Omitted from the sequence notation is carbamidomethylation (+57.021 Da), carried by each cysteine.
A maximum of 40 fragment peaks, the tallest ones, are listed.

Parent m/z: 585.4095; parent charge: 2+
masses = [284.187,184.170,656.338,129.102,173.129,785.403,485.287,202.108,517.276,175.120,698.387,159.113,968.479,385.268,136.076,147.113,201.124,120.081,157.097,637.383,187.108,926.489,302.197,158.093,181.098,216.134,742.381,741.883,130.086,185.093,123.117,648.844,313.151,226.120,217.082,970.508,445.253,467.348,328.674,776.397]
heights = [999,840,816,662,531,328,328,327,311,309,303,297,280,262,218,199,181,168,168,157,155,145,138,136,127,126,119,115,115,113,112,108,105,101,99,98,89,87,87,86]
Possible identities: none found

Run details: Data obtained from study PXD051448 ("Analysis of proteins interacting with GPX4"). This sample is of Homo sapiens origin. Conditions of this sample: strain: HEK293T; material: cell lysate; genotype: overexpression of Flag-GPX4; extract: anti-Flag immunoprecipitation. Proteins were digested with trypsin. Mass spectrometer: LTQ Orbitrap. Fragmentation method: HCD.